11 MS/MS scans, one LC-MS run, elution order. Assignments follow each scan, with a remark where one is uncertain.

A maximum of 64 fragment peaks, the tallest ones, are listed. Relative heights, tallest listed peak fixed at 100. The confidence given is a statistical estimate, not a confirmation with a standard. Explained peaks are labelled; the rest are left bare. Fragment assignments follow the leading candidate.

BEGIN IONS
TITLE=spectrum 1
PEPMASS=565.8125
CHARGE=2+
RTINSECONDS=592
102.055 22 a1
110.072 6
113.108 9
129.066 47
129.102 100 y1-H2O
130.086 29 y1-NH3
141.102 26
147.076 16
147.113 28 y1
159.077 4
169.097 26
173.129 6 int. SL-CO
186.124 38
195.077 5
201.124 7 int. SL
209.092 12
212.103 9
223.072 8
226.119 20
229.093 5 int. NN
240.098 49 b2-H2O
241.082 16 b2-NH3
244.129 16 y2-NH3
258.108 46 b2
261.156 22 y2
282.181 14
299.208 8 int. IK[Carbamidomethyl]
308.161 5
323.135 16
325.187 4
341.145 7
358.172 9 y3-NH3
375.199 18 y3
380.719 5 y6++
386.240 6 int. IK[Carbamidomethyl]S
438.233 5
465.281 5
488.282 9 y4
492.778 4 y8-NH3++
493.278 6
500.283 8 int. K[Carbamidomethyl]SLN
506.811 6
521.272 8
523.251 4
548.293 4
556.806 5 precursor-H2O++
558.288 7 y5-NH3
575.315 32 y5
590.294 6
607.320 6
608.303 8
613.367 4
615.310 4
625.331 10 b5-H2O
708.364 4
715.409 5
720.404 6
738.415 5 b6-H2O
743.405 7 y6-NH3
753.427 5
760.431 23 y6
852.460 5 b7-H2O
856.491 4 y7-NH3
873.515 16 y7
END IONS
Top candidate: EQIK[Carbamidomethyl]SLNNK
Assignment confidence: 0.90
Alternatives: none in contention

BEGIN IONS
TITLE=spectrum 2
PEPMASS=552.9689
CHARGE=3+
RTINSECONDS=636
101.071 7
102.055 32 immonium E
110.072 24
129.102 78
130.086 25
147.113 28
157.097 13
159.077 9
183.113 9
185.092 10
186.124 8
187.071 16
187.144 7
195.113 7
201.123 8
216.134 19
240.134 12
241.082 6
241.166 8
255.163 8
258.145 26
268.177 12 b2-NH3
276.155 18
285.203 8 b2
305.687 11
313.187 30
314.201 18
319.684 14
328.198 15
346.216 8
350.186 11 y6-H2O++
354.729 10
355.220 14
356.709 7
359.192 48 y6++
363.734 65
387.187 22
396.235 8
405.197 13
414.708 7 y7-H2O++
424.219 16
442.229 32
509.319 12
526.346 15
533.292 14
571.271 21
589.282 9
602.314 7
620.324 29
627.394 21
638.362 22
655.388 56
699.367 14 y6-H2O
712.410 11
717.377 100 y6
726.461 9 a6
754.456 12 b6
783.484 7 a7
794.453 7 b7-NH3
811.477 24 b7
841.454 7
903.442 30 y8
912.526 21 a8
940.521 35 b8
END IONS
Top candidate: RKIIENGETEK[Carbamidomethyl]PVS
Assignment confidence: 0.25
Alternatives: RKIIENGETE[Carbamidomethyl]KPVS - 0.10; none of these - 0.65
Positional isomers that this scan does not fully resolve.

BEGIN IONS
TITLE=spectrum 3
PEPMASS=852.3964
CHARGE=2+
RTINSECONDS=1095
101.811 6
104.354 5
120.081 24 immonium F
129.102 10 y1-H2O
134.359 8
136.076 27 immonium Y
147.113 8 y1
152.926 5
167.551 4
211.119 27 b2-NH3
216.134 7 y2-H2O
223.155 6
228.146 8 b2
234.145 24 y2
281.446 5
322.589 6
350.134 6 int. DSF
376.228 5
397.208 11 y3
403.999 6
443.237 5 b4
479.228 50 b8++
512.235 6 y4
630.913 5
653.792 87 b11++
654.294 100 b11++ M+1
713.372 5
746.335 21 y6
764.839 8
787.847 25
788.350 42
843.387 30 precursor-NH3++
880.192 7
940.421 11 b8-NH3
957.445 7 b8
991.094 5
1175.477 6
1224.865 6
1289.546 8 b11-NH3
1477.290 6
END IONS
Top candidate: ARSQNREDSFDYSK isolated at M+1
Assignment confidence: 0.99
Alternatives: none in contention

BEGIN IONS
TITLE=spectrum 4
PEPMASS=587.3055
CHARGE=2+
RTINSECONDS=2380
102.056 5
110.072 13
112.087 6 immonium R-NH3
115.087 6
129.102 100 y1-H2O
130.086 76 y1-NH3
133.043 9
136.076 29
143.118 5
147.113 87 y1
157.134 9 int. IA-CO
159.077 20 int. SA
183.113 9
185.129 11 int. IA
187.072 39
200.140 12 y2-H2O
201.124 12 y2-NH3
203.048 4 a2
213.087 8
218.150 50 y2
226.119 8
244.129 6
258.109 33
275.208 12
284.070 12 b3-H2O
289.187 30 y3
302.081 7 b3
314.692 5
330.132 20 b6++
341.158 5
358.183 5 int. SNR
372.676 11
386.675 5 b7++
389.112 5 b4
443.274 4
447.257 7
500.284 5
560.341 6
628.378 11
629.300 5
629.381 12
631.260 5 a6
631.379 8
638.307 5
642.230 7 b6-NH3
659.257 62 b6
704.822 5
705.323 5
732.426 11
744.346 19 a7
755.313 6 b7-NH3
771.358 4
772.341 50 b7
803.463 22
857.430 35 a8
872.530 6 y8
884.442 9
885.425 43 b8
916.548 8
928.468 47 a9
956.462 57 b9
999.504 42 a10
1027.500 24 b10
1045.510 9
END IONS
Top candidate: C[Pyro-carbamidomethyl]SASNRIIAAK
Assignment confidence: 0.70
Alternatives: none of these - 0.30

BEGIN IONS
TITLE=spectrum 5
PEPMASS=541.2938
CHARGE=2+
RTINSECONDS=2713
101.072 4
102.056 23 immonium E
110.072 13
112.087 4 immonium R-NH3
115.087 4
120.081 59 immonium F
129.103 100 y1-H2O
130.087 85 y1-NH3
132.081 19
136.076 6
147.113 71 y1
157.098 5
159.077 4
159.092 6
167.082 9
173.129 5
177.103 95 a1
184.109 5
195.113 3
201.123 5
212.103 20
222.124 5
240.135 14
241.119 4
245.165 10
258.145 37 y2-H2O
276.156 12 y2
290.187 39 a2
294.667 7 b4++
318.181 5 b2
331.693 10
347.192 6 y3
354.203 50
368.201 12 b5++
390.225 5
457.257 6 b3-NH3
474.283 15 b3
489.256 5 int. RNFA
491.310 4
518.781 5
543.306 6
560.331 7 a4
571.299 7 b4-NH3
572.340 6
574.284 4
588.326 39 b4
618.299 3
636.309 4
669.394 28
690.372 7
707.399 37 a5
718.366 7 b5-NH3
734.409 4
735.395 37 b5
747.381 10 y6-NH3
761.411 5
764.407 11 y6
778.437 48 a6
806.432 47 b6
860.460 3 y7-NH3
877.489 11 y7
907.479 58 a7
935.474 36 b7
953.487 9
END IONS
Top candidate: [Carbamidomethyl]-FIRNFAEK
Assignment confidence: 0.90
Alternatives: none in contention

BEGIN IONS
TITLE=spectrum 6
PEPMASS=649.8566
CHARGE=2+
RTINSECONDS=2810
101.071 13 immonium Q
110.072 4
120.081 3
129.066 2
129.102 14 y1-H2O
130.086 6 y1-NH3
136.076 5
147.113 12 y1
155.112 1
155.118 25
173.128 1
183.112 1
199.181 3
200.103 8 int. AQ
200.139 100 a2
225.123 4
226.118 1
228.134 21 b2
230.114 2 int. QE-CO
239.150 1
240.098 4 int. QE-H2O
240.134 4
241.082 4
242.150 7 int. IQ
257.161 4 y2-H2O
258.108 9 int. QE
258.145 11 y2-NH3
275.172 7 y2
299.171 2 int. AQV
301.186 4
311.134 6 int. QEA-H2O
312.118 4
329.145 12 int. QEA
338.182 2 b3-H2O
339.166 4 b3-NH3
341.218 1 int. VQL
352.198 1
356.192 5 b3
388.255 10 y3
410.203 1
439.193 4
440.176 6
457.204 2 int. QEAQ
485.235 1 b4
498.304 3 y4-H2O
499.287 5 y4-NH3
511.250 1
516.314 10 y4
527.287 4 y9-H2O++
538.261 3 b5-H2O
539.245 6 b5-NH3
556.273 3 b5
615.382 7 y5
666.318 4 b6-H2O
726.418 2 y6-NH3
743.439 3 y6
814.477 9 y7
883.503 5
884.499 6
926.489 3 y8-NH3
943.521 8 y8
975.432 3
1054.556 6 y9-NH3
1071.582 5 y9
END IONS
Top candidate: [Carbamidomethyl]-GIQEAQVQLQK
Assignment confidence: 0.55
Alternatives: none of these - 0.45

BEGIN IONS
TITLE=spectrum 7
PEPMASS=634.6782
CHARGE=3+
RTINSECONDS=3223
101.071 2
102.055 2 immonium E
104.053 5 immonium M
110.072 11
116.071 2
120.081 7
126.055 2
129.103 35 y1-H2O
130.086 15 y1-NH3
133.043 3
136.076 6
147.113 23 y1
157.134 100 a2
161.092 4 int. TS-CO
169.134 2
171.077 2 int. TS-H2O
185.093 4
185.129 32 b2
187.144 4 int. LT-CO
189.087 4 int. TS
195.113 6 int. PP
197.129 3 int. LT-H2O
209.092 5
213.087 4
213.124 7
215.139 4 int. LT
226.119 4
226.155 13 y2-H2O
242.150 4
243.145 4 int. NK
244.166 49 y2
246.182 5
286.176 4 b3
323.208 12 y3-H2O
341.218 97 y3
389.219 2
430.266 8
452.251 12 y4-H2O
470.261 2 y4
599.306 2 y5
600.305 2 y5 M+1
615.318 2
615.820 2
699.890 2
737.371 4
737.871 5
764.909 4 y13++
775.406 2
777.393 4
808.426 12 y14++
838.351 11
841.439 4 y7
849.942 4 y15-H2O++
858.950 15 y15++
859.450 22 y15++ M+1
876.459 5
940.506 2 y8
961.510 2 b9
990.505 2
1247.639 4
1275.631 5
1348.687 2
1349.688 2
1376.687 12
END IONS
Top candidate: ALTSMSRTLVNKEEPPK isolated at M+1
Assignment confidence: 0.99
Alternatives: none in contention

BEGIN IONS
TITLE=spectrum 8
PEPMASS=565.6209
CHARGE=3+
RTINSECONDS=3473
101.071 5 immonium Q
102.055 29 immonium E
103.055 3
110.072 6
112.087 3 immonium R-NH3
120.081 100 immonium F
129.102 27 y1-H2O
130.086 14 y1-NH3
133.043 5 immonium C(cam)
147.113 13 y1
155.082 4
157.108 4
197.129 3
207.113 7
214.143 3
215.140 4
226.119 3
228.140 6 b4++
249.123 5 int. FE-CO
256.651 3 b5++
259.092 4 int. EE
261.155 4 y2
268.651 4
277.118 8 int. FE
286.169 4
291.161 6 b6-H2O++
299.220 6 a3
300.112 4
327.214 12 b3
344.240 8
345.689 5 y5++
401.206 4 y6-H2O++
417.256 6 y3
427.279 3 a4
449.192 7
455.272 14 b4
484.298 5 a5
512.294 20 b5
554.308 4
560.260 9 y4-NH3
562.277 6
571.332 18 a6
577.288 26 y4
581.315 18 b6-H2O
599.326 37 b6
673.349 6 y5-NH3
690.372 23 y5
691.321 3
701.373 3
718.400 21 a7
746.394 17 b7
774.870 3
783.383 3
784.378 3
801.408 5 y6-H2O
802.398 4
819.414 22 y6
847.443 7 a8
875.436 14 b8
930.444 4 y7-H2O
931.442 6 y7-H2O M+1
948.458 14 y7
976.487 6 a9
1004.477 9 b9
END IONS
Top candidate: RGLQGSFEELC[Carbamidomethyl]RNK isolated at M+1
Assignment confidence: 0.99
Alternatives: none in contention

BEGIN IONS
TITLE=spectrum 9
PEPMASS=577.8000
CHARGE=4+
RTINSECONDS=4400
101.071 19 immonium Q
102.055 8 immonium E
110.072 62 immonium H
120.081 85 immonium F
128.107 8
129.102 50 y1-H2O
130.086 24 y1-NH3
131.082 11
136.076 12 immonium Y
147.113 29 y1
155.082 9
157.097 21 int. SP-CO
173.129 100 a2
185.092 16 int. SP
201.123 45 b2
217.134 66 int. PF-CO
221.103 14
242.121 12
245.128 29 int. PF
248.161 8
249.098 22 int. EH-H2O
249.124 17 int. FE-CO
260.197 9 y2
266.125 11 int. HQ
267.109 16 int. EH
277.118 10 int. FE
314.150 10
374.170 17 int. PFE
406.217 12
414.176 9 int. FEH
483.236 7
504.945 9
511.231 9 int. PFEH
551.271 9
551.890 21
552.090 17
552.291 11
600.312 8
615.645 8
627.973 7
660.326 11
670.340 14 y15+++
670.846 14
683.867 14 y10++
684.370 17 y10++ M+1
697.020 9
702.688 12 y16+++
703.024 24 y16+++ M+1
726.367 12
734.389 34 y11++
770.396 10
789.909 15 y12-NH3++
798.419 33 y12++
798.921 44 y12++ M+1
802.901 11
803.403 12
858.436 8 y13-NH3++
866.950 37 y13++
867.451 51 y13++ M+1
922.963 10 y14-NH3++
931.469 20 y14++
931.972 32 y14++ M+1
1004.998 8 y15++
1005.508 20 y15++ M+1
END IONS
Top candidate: ISPFEHQTYC[Carbamidomethyl]QRTLREIK isolated at M+2
Assignment confidence: 0.99
Alternatives: none in contention

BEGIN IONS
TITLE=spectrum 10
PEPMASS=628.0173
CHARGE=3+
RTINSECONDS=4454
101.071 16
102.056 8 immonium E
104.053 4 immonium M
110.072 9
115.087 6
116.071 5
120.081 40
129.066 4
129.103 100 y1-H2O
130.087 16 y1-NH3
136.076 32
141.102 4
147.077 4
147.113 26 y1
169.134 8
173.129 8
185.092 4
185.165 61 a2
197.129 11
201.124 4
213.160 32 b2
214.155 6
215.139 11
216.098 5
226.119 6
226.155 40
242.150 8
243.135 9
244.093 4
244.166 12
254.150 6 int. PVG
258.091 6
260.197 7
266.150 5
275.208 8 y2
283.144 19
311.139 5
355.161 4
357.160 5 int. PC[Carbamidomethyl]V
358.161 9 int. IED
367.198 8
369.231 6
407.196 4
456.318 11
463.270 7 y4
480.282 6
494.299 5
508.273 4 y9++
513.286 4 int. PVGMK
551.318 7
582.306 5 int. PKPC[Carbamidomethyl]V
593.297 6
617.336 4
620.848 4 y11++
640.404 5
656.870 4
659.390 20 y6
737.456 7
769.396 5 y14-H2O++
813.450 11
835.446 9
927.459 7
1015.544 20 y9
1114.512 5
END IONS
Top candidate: LVIEDAPKPC[Carbamidomethyl]VPVGMKK isolated at M+1
Assignment confidence: 0.90
Alternatives: none in contention

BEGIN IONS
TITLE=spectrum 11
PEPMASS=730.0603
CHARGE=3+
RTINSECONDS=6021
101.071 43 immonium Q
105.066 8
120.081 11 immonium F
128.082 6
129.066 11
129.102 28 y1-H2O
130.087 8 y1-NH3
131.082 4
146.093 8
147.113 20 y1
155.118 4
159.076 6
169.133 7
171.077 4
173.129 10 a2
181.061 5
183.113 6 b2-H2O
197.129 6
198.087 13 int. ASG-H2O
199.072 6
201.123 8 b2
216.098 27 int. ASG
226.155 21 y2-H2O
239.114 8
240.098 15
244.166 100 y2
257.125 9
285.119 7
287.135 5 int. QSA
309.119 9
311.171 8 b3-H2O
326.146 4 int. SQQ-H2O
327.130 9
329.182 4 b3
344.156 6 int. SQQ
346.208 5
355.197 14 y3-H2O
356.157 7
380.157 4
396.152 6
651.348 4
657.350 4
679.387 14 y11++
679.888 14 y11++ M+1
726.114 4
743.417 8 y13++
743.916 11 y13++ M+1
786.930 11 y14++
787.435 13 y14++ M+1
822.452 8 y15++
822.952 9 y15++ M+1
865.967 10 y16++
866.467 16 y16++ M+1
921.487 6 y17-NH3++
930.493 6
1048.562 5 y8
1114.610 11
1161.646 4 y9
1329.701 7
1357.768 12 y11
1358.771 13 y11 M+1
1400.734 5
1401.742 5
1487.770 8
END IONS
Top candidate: LSQQSASGAPVLLRQMFEPK isolated at M+1
Assignment confidence: 0.99
Alternatives: none in contention

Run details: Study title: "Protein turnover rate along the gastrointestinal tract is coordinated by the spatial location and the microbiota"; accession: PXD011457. Taxonomy: Mus musculus. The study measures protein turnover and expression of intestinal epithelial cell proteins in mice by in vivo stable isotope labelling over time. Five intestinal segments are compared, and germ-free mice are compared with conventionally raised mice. The sample: fraction: SAX fraction pH 11. Proteins were proteolysed with trypsin. Spectra were acquired by HCD fragmentation.